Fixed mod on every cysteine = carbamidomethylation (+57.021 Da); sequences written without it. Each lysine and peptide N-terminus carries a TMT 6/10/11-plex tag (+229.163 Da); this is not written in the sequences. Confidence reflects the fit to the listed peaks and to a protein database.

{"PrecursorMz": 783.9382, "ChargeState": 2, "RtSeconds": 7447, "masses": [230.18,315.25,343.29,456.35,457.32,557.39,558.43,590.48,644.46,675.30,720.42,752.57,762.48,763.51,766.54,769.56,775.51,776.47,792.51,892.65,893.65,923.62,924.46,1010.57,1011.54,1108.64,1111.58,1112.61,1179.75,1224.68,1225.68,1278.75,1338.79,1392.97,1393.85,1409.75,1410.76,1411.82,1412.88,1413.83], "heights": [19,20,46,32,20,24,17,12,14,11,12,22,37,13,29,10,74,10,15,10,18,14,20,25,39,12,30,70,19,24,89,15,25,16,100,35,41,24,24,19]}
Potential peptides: {"LLTSFTSQAVDR": 0.99}
Monoisotopic mass: 1565.8616 Da
Matched intensity: 24%
Bonds covered: 6 of 11
Neutral mass: 1565.862 Da
Peaks accounted for: 315.25 (a1), 343.29 (b1), 456.35 (b2), 557.39 (b3), 644.46 (b4), 675.30 (y6), 776.47 (y7), 892.65 (b6), 923.62 (y8), 1010.57 (y9), 1111.58 (y10), 1224.68 (y11)

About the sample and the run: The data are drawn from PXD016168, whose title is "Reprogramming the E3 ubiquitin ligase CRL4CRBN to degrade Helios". The biological material was derived from Homo sapiens. Recorded for this sample: run type: fraction series; strain: Jurkat; material: cells; health: T-cell acute lymphoblastic leukemia cell line; time: 4 hours; tmt channels: vehicle (DMSO) x3, ALV1 1 µM, ALV2 1 µM; fraction: 24. Cleaved with trypsin. Data were collected with CID fragmentation on Orbitrap Fusion Lumos. The fragment scans are low resolution (about ±0.5 m/z).